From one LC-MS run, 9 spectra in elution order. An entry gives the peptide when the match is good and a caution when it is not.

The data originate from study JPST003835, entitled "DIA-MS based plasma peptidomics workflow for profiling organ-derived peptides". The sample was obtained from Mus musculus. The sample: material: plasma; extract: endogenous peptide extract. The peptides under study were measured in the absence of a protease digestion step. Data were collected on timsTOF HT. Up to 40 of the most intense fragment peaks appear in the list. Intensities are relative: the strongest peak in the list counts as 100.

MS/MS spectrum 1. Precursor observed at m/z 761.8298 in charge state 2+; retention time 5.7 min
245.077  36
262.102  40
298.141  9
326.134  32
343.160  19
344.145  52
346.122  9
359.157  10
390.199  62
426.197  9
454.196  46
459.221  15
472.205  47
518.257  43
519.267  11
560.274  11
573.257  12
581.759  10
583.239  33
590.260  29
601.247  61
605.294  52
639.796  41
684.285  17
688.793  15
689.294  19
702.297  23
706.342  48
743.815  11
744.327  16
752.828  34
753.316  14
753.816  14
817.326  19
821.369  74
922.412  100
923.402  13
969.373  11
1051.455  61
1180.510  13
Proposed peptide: EDVQETDTSQKDQ
Conf.: 99%
Bond coverage: 11 of 12
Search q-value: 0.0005
Fragment annotation:
m/z 262.102: y2+
m/z 390.199: y3+
m/z 518.257: y4+
m/z 605.294: y5+
m/z 706.342: y6+
m/z 821.369: y7+
m/z 922.412: y8+
m/z 1051.455: y9+
m/z 590.260: y10++
m/z 639.796: y11++
m/z 245.077: b2+
m/z 344.145: b3+
m/z 472.205: b4+
m/z 601.247: b5+
m/z 702.297: b6+
m/z 817.326: b7+
m/z 688.793: b12++
m/z 326.134: b3-H2O+
m/z 454.196: b4-H2O+
m/z 583.239: b5-H2O+
m/z 684.285: b6-H2O+
m/z 752.828: p-H2O++
m/z 753.316: p-NH3++
m/z 343.160: int(DVQ)
m/z 346.122: int(ETD)
m/z 359.157: int(QET)
m/z 459.221: int(SQKD)
m/z 689.294: b12++ isotope
m/z 753.816: p-NH3++ isotope

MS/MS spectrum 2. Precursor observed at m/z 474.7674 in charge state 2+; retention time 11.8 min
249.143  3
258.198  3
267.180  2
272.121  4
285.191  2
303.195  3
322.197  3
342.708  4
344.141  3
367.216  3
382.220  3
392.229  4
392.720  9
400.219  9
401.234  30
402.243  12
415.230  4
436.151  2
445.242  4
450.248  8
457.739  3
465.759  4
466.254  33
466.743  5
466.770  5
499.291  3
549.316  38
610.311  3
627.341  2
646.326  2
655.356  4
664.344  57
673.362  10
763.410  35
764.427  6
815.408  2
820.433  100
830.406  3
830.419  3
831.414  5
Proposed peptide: KGVDVQRF
Conf.: 99%
Bond coverage: 7 of 7
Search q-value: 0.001
Fragment annotation:
m/z 450.248: y3+
m/z 549.316: y4+
m/z 664.344: y5+
m/z 763.410: y6+
m/z 820.433: y7+
m/z 285.191: b3+
m/z 400.219: b4+
m/z 499.291: b5+
m/z 627.341: b6+
m/z 392.229: b7++
m/z 646.326: y5-H2O+
m/z 267.180: b3-H2O+
m/z 610.311: b6-NH3+
m/z 465.759: p-H2O++
m/z 466.254: p-NH3++

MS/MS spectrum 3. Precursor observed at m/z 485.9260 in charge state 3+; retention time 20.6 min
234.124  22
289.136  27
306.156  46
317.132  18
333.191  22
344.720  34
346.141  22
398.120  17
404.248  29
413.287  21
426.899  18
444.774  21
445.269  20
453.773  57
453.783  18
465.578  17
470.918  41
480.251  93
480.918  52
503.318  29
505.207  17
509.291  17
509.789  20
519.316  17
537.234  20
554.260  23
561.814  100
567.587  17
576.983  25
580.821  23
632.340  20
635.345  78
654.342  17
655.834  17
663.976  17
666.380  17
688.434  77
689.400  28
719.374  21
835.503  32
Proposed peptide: WFSEAFGKVKEK
Conf.: 99%
Bond coverage: 7 of 11
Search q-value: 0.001
Fragment annotation:
m/z 404.248: y3+
m/z 503.318: y4+
m/z 688.434: y6+
m/z 344.720: y6++
m/z 835.503: y7+
m/z 453.773: y8++
m/z 561.814: y10++
m/z 635.345: y11++
m/z 509.291: y9-H2O++
m/z 306.156: a2+
m/z 480.251: p-NH3+++
m/z 333.191: int(FGK)
m/z 413.287: int(GKVK)
m/z 509.789: y9-H2O++ isotope

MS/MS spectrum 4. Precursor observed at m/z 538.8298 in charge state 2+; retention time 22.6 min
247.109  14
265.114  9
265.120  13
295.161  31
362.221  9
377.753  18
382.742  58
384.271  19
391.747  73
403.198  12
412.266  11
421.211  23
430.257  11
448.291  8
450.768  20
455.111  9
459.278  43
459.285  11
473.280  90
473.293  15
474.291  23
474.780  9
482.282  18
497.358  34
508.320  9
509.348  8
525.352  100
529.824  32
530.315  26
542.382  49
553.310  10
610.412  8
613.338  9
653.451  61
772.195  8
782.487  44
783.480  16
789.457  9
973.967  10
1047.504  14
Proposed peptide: RGVVLKEYL
Conf.: 95%
Bond coverage: 5 of 8
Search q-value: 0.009
Fragment annotation:
m/z 295.161: y2+
m/z 412.266: b4+
m/z 525.352: b5+
m/z 653.451: b6+
m/z 782.487: b7+
m/z 391.747: b7++
m/z 473.280: b8++
m/z 508.320: b5-NH3+
m/z 382.742: b7-H2O++
m/z 384.271: a4+
m/z 497.358: a5+
m/z 529.824: p-H2O++
m/z 530.315: p-NH3++
m/z 403.198: int(KEY-H2O)
m/z 421.211: int(KEY)

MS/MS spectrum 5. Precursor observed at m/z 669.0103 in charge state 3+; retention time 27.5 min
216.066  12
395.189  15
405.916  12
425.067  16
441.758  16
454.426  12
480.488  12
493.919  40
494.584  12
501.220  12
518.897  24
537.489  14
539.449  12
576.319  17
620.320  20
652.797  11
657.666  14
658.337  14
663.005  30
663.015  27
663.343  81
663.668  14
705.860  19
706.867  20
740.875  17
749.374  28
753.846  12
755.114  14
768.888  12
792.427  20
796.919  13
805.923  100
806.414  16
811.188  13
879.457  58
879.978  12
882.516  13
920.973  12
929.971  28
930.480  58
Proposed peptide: ALVKRQADGPDMQSLFTQ
Conf.: 90%
Bond coverage: 7 of 17
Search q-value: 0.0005
Fragment annotation:
m/z 395.189: y3+
m/z 882.516: b8+
m/z 441.758: b8++
m/z 576.319: b11++
m/z 705.860: b13++
m/z 749.374: b14++
m/z 805.923: b15++
m/z 879.457: b16++
m/z 929.971: b17++
m/z 740.875: b14-NH3++
m/z 796.919: b15-H2O++
m/z 920.973: b17-H2O++
m/z 663.005: p-H2O+++
m/z 663.343: p-NH3+++
m/z 930.480: b17++ isotope

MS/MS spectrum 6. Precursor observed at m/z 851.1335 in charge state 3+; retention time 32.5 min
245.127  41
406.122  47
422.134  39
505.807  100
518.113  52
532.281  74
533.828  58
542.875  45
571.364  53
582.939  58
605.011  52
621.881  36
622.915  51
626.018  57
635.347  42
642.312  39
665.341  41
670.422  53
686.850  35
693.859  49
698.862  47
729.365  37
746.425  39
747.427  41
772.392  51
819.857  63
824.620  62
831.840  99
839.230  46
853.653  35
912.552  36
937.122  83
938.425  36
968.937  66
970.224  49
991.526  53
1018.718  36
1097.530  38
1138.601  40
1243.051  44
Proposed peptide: IYEKPQTEAPQVTGPIEVPVVRT
Conf.: 60%
Not ruled out: something unlisted - 40%
Fragment annotation:
m/z 571.364: y5+
m/z 670.422: y6+
m/z 912.552: y8+
m/z 746.425: y14++
m/z 1138.601: b21++

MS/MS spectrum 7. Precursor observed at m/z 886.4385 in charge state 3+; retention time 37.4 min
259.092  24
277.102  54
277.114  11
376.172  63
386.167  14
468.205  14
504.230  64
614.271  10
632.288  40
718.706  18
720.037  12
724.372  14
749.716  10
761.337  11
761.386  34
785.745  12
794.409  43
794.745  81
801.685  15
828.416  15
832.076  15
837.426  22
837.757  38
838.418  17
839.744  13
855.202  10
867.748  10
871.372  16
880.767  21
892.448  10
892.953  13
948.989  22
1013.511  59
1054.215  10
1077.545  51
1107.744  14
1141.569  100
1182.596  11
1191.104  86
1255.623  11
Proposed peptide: GNTEGLQKSLEDLNRQLEQQVEE
Conf.: 90%
Bond coverage: 8 of 22
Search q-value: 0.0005
Fragment annotation:
m/z 277.102: y2+
m/z 376.172: y3+
m/z 504.230: y4+
m/z 632.288: y5+
m/z 761.337: y6+
m/z 828.416: b8+
m/z 892.448: b16++
m/z 948.989: b17++
m/z 1013.511: b18++
m/z 1077.545: b19++
m/z 1141.569: b20++
m/z 1191.104: b21++
m/z 1255.623: b22++
m/z 259.092: y2-H2O+
m/z 614.271: y5-H2O+
m/z 1182.596: b21-NH3++
m/z 880.767: p-NH3+++
m/z 386.167: int(EQQ)
m/z 892.953: b16++ isotope

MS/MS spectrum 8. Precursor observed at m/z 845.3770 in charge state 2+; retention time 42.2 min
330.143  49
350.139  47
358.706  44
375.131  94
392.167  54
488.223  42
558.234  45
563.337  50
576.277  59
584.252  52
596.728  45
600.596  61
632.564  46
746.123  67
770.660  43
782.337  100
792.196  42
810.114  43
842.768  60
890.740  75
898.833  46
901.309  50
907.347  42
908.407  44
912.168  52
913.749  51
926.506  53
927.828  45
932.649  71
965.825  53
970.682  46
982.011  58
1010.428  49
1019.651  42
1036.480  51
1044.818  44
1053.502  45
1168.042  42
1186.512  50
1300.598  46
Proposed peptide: FDSFGDLSSASAIMGNA
Conf.: 90%
Bond coverage: 4 of 16
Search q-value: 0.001
Fragment annotation:
m/z 392.167: y4+
m/z 576.277: y6+
m/z 908.407: y10+
m/z 350.139: b3+
m/z 782.337: b7+
m/z 375.131: y4-NH3+
m/z 488.223: y5-NH3+

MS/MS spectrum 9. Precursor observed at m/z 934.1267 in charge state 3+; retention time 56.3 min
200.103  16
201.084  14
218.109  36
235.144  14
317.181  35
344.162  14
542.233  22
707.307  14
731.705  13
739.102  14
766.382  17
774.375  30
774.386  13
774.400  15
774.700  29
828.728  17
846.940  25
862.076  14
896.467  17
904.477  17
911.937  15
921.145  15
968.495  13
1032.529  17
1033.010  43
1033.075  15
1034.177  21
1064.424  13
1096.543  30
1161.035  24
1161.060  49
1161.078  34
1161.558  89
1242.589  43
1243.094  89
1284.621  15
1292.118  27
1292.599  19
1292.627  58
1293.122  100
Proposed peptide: [Acetyl]-AMVSEFLKQARFLENQEQEYVQA
Conf.: 90%
Bond coverage: 7 of 22
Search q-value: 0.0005
Fragment annotation:
m/z 218.109: y2+
m/z 317.181: y3+
m/z 344.162: b3+
m/z 707.307: b6+
m/z 846.940: b14++
m/z 1096.543: b18++
m/z 1161.060: b19++
m/z 1242.589: b20++
m/z 1292.118: b21++
m/z 200.103: y2-H2O+
m/z 201.084: y2-NH3+
m/z 542.233: b5-H2O+
m/z 1161.558: b19++ isotope
m/z 1243.094: b20++ isotope
m/z 1292.627: b21++ isotope
m/z 1293.122: b21++ 2nd isotope